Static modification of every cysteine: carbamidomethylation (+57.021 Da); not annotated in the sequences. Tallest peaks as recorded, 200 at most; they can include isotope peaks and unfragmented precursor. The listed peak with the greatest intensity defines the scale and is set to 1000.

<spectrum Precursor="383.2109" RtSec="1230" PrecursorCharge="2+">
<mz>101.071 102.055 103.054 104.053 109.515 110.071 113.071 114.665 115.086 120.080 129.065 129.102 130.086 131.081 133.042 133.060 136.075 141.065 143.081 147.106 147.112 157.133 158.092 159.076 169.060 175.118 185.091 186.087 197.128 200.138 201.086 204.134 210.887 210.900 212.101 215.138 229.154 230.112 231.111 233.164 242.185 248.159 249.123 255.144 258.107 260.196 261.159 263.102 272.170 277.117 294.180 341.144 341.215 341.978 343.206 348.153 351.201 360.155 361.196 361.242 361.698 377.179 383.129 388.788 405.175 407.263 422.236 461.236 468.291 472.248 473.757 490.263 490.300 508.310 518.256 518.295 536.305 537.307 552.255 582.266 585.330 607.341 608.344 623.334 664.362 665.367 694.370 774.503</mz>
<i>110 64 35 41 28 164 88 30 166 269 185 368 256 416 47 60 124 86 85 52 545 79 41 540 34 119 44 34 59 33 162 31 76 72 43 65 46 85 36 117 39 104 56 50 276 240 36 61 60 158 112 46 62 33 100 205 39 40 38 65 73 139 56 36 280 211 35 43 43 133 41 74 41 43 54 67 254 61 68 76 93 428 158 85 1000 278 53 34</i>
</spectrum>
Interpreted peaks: 115.086 (a2), 120.080 (imm. F), 129.102 (y1-H2O), 130.086 (y1-NH3), 143.081 (b2), 147.112 (y1), 230.112 (a3), 248.159 (y2), 258.107 (b3), 361.242 (y3), 377.179 (a4), 405.175 (b4), 490.263 (a5), 490.300 (y4-H2O), 508.310 (y4), 518.256 (b5), 623.334 (y5), 694.370 (y6)
Interpretation: AADFITK
Est. probability: 0.99
Other candidates: none close
Intensity explained: 28%
Termini: one end was not made by the enzyme
Order not shown by the fragments: none

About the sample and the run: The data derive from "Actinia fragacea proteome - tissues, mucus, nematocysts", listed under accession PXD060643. The sample was sourced from Actinia fragacea. The sample: extract: SDT buffer protein extract, trypsin digest. The enzyme used for digestion was trypsin. Data were collected on Q Exactive HF.